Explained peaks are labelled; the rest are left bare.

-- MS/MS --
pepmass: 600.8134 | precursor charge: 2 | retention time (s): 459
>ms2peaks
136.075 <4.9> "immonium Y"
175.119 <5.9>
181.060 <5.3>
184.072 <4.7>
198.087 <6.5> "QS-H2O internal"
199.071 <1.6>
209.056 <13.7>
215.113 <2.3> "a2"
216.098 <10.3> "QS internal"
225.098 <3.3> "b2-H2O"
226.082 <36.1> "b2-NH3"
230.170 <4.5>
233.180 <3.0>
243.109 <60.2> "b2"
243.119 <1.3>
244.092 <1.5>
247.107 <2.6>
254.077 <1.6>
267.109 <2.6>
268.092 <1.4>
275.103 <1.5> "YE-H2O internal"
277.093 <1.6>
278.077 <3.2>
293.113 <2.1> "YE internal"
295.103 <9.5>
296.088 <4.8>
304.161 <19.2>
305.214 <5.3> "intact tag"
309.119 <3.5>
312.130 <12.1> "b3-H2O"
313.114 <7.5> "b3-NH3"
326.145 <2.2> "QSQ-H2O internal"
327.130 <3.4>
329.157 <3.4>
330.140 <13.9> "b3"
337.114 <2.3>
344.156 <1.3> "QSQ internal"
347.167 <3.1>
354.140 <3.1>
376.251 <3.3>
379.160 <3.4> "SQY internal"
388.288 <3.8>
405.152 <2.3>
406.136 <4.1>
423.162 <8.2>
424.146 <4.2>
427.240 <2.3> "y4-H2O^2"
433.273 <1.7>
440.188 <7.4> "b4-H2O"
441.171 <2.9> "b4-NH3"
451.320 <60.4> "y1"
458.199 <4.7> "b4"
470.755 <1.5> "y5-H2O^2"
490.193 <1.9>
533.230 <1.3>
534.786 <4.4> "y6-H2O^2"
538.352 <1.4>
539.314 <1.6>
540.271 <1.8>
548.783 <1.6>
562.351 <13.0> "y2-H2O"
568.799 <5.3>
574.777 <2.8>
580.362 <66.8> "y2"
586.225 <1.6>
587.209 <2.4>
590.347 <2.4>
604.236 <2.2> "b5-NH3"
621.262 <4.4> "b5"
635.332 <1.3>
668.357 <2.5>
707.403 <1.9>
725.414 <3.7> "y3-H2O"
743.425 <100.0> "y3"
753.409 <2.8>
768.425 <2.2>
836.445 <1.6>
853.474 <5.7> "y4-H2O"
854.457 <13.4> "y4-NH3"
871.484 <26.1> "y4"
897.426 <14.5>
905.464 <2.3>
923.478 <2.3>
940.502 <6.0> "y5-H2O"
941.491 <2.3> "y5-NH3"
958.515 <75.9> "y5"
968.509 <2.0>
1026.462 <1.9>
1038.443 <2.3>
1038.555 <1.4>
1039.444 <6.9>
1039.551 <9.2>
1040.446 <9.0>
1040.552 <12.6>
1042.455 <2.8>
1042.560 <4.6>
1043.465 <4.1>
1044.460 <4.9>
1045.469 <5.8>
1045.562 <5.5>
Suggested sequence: NQSQYEK[TMTpro]
Confidence in the match: 99%
Theoretical neutral mass: 1199.6107 Da
Mass error: +1.3 ppm
Bond coverage: 5 of 6
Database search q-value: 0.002
Source protein: Kinesin-like protein KIF21A (Kif21a, Q9QXL2)
Protein positions: 750-756

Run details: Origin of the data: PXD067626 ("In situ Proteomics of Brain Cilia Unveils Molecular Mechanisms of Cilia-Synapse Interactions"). Taxon: Mus musculus. Experimental condition: extract: streptavidin-enriched biotinylated proteins; fraction: fraction 1. Digestion: trypsin. Dissociation method: HCD.